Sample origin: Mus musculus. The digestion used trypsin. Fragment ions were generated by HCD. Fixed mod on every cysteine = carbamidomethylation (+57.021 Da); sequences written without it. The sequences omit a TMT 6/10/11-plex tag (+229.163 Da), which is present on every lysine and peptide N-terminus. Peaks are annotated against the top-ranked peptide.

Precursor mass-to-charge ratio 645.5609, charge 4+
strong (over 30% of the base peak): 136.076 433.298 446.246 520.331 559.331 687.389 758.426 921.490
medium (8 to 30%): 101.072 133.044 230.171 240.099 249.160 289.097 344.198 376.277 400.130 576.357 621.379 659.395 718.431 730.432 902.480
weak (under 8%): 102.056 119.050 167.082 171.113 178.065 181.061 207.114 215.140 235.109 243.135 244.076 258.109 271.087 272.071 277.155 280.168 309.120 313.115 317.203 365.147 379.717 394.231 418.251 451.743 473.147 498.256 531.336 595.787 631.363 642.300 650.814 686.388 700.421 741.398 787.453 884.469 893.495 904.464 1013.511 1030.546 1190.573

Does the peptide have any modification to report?
Yes. To be listed: phosphorylation on S13.

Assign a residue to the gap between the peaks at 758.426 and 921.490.
A difference of 163.064 is observed; it matches tyrosine (Y), residue mass 163.063.

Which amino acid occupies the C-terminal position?
Lysine, written K.

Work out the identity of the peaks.
136.08  immonium Y
758.43  b5
687.39  b4
520.33  y3
559.33  b3
446.25  b2
433.30  y2
921.49  b6
101.07  immonium Q
902.48  y7-H3PO4
621.38  y4
230.17  cleaved tag
718.43  y5
133.04  immonium C(cam)
289.10  int(QC)
240.10  int(EQ-H2O)
376.28  y1
249.16  int(YI-CO)
659.40  a4
730.43  a5
787.45  y6-H3PO4
531.34  a3
893.50  a6
258.11  int(EQ)
418.25  a2
207.11  int(AY-CO)
243.14  int(EL)
394.23  y6-H3PO4 2+
317.20  b1
451.74  y7-H3PO4 2+
1030.55  y8-H3PO4
215.14  int(EL-CO)
102.06  immonium E
741.40  b5-NH3
235.11  int(AY)
595.79  y9-H3PO4 2+
904.46  b6-NH3
277.16  int(YI)
700.42  y5-H2O
1190.57  y9-H3PO4

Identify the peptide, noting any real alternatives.
SELQAYIEQCQDS[Phospho]PTSGK
Estimated probability: 0.99

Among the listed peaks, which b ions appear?
b1, b2, b3, b4, b5 and b6.